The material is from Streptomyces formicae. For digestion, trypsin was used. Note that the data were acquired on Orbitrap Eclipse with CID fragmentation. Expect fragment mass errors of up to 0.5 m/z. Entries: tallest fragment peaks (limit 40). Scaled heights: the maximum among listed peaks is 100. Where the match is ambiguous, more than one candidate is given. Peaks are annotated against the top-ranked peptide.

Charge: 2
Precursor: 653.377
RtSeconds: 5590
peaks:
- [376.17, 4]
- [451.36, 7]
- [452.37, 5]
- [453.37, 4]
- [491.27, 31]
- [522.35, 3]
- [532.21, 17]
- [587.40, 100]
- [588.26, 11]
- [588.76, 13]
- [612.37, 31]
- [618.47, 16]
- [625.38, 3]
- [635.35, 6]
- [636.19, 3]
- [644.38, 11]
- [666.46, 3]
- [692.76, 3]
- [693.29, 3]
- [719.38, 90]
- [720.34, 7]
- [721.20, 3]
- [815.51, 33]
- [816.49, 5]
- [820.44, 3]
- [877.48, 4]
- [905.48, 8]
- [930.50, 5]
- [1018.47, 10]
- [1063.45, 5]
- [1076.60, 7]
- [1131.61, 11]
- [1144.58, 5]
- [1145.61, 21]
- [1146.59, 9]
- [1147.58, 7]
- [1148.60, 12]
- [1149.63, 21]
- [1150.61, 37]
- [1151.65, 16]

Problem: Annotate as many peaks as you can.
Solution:
m/z 587.40: y4+
m/z 815.51: y6+ +LD
m/z 930.50: y7+ +D
m/z 376.17: b1+ +[+304.2071]-A
m/z 491.27: b2+ +D
m/z 719.38: b4+ +LD
m/z 905.48: b5+ +W
m/z 1018.47: b6+ +L
m/z 1131.61: b7+ +L
m/z 877.48: a5+
m/z 644.38: precursor-H2O++
m/z 588.26: y4+ iso1
m/z 720.34: b4+ iso1
m/z 816.49: y6+ iso1

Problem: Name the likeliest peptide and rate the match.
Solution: [+304.2071]-ADLDWLLR
Posterior probability: 99%
Other candidates: none

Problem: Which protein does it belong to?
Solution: Dimethylglycine oxidase (KY5_1140, A0A291Q3R3), residues 570 to 577.